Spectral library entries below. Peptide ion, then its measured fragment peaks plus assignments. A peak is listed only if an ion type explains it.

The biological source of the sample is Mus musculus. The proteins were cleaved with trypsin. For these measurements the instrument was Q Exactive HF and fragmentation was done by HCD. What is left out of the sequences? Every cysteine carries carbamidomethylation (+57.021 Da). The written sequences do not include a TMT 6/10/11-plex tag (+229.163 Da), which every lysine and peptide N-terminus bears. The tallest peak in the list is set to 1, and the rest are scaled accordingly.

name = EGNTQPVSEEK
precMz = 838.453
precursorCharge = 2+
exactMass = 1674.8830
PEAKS
230.171|1.00 cleaved tag
331.219|0.06 a1+
359.213|0.27 b1+
376.276|0.29 y1+
416.235|0.07 b2+
502.284|0.06 a3+
505.319|0.11 y2+
530.279|0.27 b3+
603.331|0.18 a4+
631.325|0.10 b4+
634.363|0.07 y3+
721.394|0.11 y4+
731.390|0.22 a5+
759.386|0.48 b5+
917.513|0.37 y6+
1045.570|0.05 y7+
Chance of being right: 0.99

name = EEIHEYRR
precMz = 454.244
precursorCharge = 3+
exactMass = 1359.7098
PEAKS
136.076|0.12 imm. Y
157.109|0.07 y1-H2O+
158.093|0.11 y1-NH3+
175.119|0.77 y1+
230.170|0.29 cleaved tag
239.114|0.05 int HE-CO
247.646|0.12 y3++
249.098|0.05 int HE-H2O
251.150|0.06 int IH
267.109|0.11 int HE
314.194|0.05 y2-NH3+
320.172|0.05 int YR
331.218|0.16 y2+
359.213|0.38 b1+
372.183|0.06 y5-NH3++
460.261|0.29 a2+
477.257|0.16 y3-NH3+
488.256|1.00 b2+
573.345|0.17 a3+
601.340|0.34 b3+
606.300|0.21 y4-NH3+
743.359|0.13 y5-NH3+
Chance of being right: 0.99

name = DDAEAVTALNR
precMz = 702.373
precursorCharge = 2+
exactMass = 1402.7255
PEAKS
158.093|0.30 y1-NH3+
175.119|0.73 y1+
230.171|1.00 cleaved tag
272.136|0.22 y2-NH3+
289.163|0.07 y2+
345.198|0.20 b1+
385.220|0.07 y3-NH3+
460.224|0.61 b2+
632.311|0.07 a4+
660.305|0.64 b4+
673.400|0.10 y6+
731.342|0.61 b5+
744.436|0.11 y7+
830.410|0.24 b6+
913.448|0.11 b7-H2O+
944.517|0.33 y9+
984.486|0.09 b8-H2O+
1002.496|0.06 b8+
1059.544|0.22 y10+
Chance of being right: 0.99

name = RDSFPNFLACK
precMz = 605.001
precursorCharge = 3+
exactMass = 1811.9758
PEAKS
120.081|1.00 imm. F
212.103|0.27 int PN
230.170|0.65 cleaved tag
251.153|0.27 b2++
359.171|0.05 int FPN
376.275|0.44 y1+
386.271|0.21 b1+
473.751|0.18 b6++
484.272|0.18 b2-NH3+
501.299|0.26 b2+
536.306|0.45 y2+
607.344|0.59 y3+
718.371|0.12 b4-NH3+
720.429|0.15 y4+
946.493|0.14 b6+
Chance of being right: 0.99

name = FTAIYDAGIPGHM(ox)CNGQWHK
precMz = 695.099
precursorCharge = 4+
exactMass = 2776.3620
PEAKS
120.081|0.08 imm. F
136.076|0.76 imm. Y
159.092|0.30 imm. W
167.093|0.08 int GH-CO
195.088|0.16 int GH
230.170|0.91 cleaved tag
257.171|0.13 y2++
279.097|0.27 int YD
292.140|0.20 int PGH
349.243|0.08 a1+
376.275|0.74 y1+
377.238|0.17 b1+
478.286|0.29 b2+
513.335|0.68 y2+
521.328|0.10 a3+
549.324|1.00 b3+
634.413|0.10 a4+
662.408|1.00 b4+
699.414|0.25 y3+
767.373|0.09 y18+++
825.472|0.15 b5+
884.495|0.08 y5+
940.498|0.47 b6+
1011.536|0.17 b7+
1068.557|0.36 b8+
Chance of being right: 0.99

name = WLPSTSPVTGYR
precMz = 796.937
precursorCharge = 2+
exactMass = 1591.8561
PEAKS
136.076|0.14 imm. Y
158.092|0.06 y1-NH3+
169.133|0.05 int PV-CO
175.119|0.17 y1+
197.128|0.04 int PV
230.170|1.00 cleaved tag
298.176|0.06 int LPS
321.155|0.05 y2-NH3+
373.172|0.05 int PSTS
388.254|0.30 a1+
395.203|0.04 y3+
416.249|0.67 b1+
479.225|0.06 y4-NH3+
496.251|0.04 y4+
501.338|0.07 a2+
529.333|0.29 b2+
675.346|0.07 y6-NH3+
692.372|0.08 y6+
779.404|0.06 y7+
880.453|0.04 y8+
883.487|0.04 b6-H2O+
901.499|0.06 b6+
967.485|0.04 y9+
1046.527|0.05 y10-H2O+
1047.516|0.04 y10-NH3+
1064.537|0.41 y10+
1177.620|0.12 y11+
Chance of being right: 0.99